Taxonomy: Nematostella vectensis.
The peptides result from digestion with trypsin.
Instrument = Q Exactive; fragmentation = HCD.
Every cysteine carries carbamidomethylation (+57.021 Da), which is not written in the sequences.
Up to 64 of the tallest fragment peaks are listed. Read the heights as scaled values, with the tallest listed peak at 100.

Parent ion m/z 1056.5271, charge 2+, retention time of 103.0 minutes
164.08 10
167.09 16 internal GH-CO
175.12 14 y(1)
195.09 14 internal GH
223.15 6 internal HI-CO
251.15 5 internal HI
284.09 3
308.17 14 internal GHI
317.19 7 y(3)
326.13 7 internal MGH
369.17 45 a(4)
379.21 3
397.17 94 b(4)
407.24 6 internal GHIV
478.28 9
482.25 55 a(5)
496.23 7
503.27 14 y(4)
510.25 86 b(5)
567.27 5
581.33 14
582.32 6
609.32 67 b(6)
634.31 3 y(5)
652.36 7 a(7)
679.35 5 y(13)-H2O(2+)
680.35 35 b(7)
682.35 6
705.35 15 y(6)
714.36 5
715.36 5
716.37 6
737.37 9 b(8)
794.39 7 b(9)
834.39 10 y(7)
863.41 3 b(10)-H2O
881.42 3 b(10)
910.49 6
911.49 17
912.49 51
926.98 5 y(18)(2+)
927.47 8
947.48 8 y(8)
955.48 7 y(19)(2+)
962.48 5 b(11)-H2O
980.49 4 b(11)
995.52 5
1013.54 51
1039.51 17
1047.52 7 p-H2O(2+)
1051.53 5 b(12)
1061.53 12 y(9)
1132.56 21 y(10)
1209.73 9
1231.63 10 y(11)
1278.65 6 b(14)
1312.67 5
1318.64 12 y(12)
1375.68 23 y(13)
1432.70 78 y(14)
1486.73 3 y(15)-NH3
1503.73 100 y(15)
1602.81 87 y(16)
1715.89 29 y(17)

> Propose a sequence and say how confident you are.
AMGHIVAGGSVANIEAMWAAR (confidence 0.99)

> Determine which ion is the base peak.
The ion at m/z 1503.73 is y(15), corresponding to the last 15 residues (AGGSVANIEAMWAAR), charge 1+.

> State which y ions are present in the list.
y1, y3, y4, y5, y6, y7, y8, y9, y10, y11, y12, y13, y14, y15, y16, y17, y18 and y19.

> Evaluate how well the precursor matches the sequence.
The computed m/z is 1056.5275; the error is therefore -0.4 ppm.